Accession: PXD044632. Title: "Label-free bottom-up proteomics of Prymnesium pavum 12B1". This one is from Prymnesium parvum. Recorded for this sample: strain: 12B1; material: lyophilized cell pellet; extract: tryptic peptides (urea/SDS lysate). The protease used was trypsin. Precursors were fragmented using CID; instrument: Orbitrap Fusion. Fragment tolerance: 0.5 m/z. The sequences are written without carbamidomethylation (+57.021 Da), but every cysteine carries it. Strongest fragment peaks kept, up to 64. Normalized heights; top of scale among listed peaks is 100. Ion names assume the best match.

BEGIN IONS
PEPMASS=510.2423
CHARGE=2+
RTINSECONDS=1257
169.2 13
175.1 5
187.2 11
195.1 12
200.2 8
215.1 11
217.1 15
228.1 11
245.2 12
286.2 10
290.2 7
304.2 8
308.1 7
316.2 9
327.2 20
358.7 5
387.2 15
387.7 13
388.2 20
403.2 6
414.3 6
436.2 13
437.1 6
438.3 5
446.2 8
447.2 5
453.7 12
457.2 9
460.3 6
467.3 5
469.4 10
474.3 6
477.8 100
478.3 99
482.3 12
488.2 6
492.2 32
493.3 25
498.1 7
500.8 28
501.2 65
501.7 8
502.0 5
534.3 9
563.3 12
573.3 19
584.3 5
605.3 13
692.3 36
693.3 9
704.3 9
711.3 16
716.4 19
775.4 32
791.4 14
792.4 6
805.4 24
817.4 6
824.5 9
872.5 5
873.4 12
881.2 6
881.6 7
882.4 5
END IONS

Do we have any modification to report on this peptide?
Yes, the following: oxidation on M8.

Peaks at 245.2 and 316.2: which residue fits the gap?
A residue mass of 71.0, that of alanine (A), matches the observed gap of 71.0.

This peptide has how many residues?
Number of residues: 9.

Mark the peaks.
mz,ion
436.2,y4
573.3,y5
704.3,y6
775.4,y7
388.2,y7^2
453.7,y8^2
245.2,b2
316.2,b3
584.3,b5
873.4,b8
217.1,a2
501.2,p-H2O^2

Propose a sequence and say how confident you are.
LMAMHAAM(ox)K
Certainty: 0.99
Other possibilities: none found